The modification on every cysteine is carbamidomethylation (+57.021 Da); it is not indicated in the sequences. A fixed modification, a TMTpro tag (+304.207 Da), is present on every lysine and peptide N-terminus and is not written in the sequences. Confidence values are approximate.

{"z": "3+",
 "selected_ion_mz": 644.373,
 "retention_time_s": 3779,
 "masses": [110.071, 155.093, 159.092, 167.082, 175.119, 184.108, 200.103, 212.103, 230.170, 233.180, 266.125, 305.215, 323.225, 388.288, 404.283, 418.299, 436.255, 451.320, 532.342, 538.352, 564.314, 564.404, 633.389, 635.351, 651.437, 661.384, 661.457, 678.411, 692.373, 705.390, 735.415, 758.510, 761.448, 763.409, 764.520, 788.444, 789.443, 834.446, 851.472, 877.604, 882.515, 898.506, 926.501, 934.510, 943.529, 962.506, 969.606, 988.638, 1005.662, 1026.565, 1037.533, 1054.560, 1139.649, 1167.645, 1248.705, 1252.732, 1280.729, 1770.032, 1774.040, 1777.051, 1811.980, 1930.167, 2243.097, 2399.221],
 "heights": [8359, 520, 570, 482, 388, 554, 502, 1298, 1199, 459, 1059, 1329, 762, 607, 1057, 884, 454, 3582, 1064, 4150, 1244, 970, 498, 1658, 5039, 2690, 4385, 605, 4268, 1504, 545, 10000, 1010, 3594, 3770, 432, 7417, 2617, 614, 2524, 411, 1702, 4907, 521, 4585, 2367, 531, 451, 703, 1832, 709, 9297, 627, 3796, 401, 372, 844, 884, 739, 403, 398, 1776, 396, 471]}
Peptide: MGAAGAAQPNPPLK
Certainty: very high
Modifications: only the fixed ones
Elemental formula: C73[13C]14H145N19[15N]4O23S
Intensity explained: 31%
Bonds covered: 11 of 13
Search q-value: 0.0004
Source protein: TNF receptor-associated factor (Traf3, A0A0G2K7X2)
Protein's organism: Rattus norvegicus
Fragment ions: 200.10 = int. GAA; 305.22 = whole tag; 436.26 = b1; 451.32 = y1; 564.31 = b3; 564.40 = y2; 635.35 = b4; 661.46 = y3; 692.37 = b5; 735.42 = a6; 758.51 = y4; 763.41 = b6; 834.45 = b7; 934.51 = a8; 962.51 = b8; 969.61 = y6
Probably co-isolated: LNEQHQLILSK [z=3] - 532.34 = b2; 538.35 = y2; 651.44 = y3; 661.38 = b3; 764.52 = y4; 789.44 = b4; 877.60 = y5; 926.50 = b5; 1005.66 = y6; 1054.56 = b6; 1167.65 = b7; 1280.73 = b8

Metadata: Sample source (organism): Rattus norvegicus. Conditions of this sample: material: hippocampus; time: young adult (8 weeks old at start); tmt mix: ethanol gavage and water gavage rats; fraction: 9. Digestion: trypsin. Run on Q Exactive HF.